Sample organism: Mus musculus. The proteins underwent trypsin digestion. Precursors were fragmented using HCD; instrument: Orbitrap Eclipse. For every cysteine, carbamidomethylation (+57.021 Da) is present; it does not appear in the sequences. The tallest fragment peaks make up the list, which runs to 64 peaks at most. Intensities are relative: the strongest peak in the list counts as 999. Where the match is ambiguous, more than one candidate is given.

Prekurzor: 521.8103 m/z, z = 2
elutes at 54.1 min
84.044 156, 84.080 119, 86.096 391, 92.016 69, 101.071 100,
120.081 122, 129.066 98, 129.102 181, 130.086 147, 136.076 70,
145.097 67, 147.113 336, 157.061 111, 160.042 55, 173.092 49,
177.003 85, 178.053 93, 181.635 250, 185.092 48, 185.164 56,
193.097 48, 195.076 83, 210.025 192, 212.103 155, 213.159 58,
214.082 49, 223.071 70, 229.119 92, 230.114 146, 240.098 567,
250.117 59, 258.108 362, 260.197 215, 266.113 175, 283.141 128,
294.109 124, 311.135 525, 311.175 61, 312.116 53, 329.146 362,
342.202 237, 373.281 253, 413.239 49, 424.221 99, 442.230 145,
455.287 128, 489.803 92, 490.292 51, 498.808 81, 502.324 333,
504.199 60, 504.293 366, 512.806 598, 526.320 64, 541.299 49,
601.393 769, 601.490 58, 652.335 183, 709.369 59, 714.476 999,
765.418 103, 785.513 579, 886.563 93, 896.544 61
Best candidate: [+27.9949]-QTALVELLK
Confidence in the match: 0.90
Modified residues: formylation on the N-terminus
Theoretical neutral mass: 1041.6070 Da
Precursor error: -0.9 ppm
Bond coverage: 8 of 8
Protein's organism: Bos taurus
Residues the ladder does not order: none
Annotated peaks:
84.044: Imm-E-H2O
84.080: Imm-K-NH3
86.096: Imm-L/I
101.071: Imm-Q
129.066: a(1)
129.102: y(1)-H2O
130.086: y(1)-NH3
145.097: int TA-CO
147.113: y(1)
157.061: b(1)
173.092: int TA
185.164: int LV-CO
213.159: int LV
229.119: int VE
230.114: a(2)
240.098: b(2)-H2O
258.108: b(2)
260.197: y(2)
311.135: b(3)-H2O
312.116: b(3)-NH3
329.146: b(3)
342.202: int LVE
373.281: y(3)
413.239: int ALVE
424.221: b(4)-H2O
442.230: b(4)
455.287: int LVEL
502.324: y(4)
512.806: prec-H2O²⁺
541.299: b(5)
601.393: y(5)
652.335: b(6)-H2O
714.476: y(6)
765.418: b(7)-H2O
785.513: y(7)
886.563: y(8)